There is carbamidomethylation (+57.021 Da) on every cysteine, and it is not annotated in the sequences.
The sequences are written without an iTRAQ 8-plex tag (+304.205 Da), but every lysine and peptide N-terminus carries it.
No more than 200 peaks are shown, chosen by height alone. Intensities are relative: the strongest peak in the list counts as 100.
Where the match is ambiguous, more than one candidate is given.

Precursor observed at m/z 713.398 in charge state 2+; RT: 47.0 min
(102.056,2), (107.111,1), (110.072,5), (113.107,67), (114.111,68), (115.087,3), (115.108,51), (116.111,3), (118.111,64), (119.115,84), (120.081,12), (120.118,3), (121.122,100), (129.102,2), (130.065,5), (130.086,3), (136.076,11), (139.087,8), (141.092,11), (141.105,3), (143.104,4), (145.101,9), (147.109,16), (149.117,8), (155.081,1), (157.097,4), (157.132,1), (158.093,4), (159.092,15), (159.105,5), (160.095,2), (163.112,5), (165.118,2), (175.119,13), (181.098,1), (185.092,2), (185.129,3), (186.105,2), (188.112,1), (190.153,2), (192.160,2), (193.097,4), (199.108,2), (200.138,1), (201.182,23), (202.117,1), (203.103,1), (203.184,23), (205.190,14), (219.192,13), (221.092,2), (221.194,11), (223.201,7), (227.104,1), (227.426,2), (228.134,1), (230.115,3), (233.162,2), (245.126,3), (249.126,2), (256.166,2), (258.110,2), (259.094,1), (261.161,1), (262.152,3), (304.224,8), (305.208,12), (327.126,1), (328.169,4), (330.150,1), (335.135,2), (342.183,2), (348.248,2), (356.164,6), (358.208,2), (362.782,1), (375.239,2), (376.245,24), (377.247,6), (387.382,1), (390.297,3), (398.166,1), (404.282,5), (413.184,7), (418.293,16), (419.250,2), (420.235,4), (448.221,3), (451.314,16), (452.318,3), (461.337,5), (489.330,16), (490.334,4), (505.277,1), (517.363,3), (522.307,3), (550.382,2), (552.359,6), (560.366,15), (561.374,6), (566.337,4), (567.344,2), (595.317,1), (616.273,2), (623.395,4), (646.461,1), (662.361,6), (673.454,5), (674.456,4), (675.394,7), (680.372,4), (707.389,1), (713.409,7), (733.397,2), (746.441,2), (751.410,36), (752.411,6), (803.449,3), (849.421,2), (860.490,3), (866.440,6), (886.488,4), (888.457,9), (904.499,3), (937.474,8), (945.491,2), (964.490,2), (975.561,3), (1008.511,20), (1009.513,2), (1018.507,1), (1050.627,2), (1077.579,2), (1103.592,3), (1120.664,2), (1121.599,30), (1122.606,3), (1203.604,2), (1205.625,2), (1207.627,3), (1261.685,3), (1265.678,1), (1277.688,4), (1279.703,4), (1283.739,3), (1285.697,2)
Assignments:
mz,ion
175.119,y1 +R
262.152,y2 +S
375.239,y3 +L
522.307,y4 +F
680.372,y6 +GT
751.410,y7 +A
866.440,y8 +D
937.474,y9 +A
1008.511,y10 +A
418.293,b1 +L
489.330,b2 +A
560.366,b3 +A
675.394,b4 +D
746.441,b5 +A
803.449,b6 +G
904.499,b7 +T
158.093,y1-NH3
245.126,y2-NH3
358.208,y3-NH3
505.277,y4-NH3
662.361,y6-H2O
733.397,y7-H2O
849.421,y8-NH3
886.488,b7-H2O
390.297,a1
461.337,a2
713.409,precursor^2
230.115,internal AGT
258.110,internal AAD
113.107,tag reporter
114.111,tag reporter
115.108,tag reporter
116.111,tag reporter
118.111,tag reporter
119.115,tag reporter
120.118,tag reporter
121.122,tag reporter
490.334,b2 13C
561.374,b3 13C
752.411,y7 13C
1009.513,y10 13C
Interpretation: LAADAGTFLSR
Match confidence: 99%
Alternatives: nothing close
Formula: C56[13C]7H104N17[15N]O19
Monoisotopic mass: 1424.7930 Da
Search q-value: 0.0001
Precursor neutral mass: 1424.781 Da
Order not shown by the fragments: none

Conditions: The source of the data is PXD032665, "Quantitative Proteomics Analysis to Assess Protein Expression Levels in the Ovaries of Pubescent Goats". The material is from Capra hircus. Protein cleavage by trypsin. These spectra were measured on Q Exactive HF.